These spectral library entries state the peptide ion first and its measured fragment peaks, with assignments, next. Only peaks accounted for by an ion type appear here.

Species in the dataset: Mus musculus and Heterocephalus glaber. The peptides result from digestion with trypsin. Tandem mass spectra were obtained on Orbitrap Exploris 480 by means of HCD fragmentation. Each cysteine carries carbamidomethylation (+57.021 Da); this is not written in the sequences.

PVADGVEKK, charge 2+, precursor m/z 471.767
129.10 35 y1-H2O
147.11 10 y1
169.13 97 a2
197.13 24 b2
268.16 7 b3
275.21 19 y2
343.16 13 int(VADG)
383.19 11 b4
404.25 9 y3
560.34 27 y5
675.37 23 y6
746.41 100 y7
845.47 49 y8
Assignment confidence: confident, 99%